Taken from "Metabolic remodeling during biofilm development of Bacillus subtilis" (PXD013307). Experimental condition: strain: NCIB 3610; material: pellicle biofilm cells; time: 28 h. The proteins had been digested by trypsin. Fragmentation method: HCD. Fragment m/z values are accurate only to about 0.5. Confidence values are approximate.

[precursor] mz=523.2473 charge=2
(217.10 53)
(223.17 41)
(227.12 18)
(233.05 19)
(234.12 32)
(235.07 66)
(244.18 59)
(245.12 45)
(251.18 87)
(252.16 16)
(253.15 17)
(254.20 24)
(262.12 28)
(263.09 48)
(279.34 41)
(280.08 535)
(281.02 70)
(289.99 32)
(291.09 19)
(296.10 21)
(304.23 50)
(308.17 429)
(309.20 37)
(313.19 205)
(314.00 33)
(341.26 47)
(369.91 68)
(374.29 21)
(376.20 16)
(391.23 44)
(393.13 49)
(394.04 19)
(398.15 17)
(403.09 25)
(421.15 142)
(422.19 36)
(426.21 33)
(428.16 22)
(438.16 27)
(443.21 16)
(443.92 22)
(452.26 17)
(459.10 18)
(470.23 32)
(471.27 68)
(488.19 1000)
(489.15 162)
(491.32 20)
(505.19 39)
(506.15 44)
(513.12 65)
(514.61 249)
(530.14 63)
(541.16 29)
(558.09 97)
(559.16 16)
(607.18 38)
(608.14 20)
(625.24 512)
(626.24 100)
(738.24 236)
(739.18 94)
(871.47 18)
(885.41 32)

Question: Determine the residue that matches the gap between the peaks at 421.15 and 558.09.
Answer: The separation is 136.94, consistent with histidine (H) at residue mass 137.06.

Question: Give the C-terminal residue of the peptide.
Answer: R, that is, arginine.

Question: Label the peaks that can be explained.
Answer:
y3	391.23
y4	488.19
y5	625.24
y5^2+	313.19
y6	738.24
y7	885.41
b2	308.17
b3	421.15
b4	558.09
y4-H2O	470.23
y5-H2O	607.18
b2-H2O	289.99
b3-H2O	403.09
a2	280.08
a3	393.13
b3 isotope	422.19
y4 isotope	489.15
b4 isotope	559.16
y5 isotope	626.24
y6 isotope	739.18

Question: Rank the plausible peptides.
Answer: C[+57.0215]FIHPSER 99%

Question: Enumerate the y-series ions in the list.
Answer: y3, y4, y5, y6 and y7.

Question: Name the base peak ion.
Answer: m/z 488.19 is y4: the last 4 residues (PSER), charge 1+.

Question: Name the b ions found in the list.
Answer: b2, b3 and b4.